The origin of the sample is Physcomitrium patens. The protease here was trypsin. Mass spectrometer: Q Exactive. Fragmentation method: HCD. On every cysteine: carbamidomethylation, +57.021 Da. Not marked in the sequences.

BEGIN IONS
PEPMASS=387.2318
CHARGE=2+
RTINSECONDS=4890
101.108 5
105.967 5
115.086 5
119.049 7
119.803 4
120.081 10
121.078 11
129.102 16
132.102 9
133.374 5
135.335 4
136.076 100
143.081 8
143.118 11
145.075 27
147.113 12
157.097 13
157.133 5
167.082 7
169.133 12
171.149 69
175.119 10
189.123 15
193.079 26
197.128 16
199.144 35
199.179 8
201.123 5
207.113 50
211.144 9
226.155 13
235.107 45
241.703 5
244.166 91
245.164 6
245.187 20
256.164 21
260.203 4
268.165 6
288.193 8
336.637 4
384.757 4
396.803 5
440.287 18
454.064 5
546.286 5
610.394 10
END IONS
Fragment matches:
m/z 101.11: immonium K
m/z 129.10: y_1-H2O
m/z 136.08: immonium Y
m/z 147.11: y_1
m/z 169.13: VP-CO internal
m/z 197.13: VP internal
m/z 207.11: a_2
m/z 226.16: y_2-H2O
m/z 235.11: b_2
m/z 244.17: y_2
m/z 268.17: AVP internal
m/z 440.29: y_4
m/z 610.39: y_6
Best candidate: YAVPVPK (confidence 0.95)
PTMs: none; Calculated mass: 772.4483 Da; Precursor mass error: +0.9 ppm; Explained intensity: 50%; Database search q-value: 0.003; Observed mass: 772.449 Da